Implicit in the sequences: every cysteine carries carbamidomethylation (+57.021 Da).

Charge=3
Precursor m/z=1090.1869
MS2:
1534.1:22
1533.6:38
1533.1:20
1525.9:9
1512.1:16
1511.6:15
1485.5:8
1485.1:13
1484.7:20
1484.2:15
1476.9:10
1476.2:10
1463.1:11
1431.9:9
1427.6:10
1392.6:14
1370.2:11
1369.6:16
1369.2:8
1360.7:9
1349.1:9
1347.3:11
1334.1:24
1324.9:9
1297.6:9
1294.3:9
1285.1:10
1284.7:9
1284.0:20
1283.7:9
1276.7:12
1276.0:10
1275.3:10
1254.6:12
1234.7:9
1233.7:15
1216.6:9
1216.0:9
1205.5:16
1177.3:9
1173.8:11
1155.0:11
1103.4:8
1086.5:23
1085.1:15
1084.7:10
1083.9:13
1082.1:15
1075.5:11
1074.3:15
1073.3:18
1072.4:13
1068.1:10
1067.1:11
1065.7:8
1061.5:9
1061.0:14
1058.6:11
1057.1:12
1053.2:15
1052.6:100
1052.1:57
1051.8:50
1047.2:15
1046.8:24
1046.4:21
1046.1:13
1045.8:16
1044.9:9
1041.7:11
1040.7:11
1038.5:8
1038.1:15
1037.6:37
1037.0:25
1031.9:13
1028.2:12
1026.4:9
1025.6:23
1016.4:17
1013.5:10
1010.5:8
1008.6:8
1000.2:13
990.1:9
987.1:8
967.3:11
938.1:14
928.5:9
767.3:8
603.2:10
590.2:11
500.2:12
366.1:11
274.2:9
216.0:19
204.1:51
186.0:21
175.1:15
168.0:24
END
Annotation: b2 216.0, y5 590.2, b6 603.2, b11-NH3 1037.6, y9 1061.5, y23(2+) 1233.7, b13 1283.7, y24(2+) 1284.0, y26(2+) 1369.2, y12 1392.6, y28(2+) 1476.9, b29(2+) 1525.9
Possible identities:
1. SQTSQAVTGGHTQIQAGSHTETVEQDRSQTV - toss-up, 55%
2. another sequence or form - toss-up, 45%
Measured neutral mass: 3267.539 Da

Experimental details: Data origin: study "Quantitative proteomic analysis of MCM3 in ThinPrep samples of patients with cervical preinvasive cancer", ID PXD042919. The sample was obtained from Homo sapiens. Experimental condition: material: cervical cytology cells (ThinPrep liquid-based sample); method: Orbitrap Fusion Lumos, DDA. Digest: trypsin. Expect fragment mass errors of up to 0.5 m/z.